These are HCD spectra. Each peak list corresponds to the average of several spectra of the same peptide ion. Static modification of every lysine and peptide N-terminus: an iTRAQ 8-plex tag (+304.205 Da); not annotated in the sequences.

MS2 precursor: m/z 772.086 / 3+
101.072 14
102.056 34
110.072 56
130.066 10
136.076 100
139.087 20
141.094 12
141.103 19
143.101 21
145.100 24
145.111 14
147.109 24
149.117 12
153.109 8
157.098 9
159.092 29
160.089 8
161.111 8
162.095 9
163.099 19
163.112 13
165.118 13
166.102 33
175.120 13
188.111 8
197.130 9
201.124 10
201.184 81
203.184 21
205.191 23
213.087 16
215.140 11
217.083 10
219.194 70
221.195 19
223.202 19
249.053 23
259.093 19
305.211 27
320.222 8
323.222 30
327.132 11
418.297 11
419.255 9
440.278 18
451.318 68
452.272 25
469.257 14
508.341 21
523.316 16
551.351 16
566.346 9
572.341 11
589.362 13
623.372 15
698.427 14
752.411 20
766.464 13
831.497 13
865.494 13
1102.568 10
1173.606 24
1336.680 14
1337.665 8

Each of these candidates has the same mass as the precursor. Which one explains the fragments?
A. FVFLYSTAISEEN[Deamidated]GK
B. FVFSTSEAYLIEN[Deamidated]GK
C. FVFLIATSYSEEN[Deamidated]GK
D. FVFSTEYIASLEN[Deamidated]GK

B

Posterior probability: 99%
Interpreted peaks:
- imm(E), 102.056
- imm(Y), 136.076
- tag ion, 305.211
- y1, 451.318
- b1, 452.272
- y2, 508.341
- b2, 551.351
- y3, 623.372
- b3, 698.427
- y4, 752.411
- y5, 865.494
- b7, 1102.568
- b8, 1173.606
- b9, 1336.680
- b9 13C, 1337.665